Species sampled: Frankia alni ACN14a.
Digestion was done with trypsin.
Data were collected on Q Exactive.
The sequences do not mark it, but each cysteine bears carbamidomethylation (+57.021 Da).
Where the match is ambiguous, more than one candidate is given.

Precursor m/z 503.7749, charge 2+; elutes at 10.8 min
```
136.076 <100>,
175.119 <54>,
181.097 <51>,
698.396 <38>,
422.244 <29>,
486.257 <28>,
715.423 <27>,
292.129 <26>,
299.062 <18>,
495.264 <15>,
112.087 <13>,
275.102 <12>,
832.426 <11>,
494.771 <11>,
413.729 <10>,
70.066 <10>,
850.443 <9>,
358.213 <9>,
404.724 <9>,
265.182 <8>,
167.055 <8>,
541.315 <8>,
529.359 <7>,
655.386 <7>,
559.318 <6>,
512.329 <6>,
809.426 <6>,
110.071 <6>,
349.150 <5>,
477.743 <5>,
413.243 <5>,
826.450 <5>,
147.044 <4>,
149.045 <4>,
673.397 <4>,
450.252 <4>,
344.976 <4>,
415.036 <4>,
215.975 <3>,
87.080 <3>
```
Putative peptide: YQGEVVRR - 0.99
PTMs: none; Formula: C43H71N15O13; Calculated monoisotopic mass: 1005.5356 Da; Precursor error: -0.3 ppm; Intensity explained: 66%; Bonds covered: 5 of 7; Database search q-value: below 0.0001; Protein match: Large ribosomal subunit protein uL6 (rplF, Q0RRQ6); Species: Frankia alni
Fragment annotation: 112.09 imm(R-NH3), 136.08 imm(Y), 175.12 y1+, 265.18 y4++, 275.10 b2-NH3+, 292.13 b2+, 349.15 b3+, 358.21 y6++, 413.24 y7-H2O++, 413.73 y7-NH3++, 422.24 y7++, 494.77 precursor-H2O++, 495.26 precursor-NH3++, 512.33 y4-NH3+, 529.36 y4+, 698.40 y6-NH3+, 715.42 y6+, 826.45 y7-NH3+, 832.43 b7+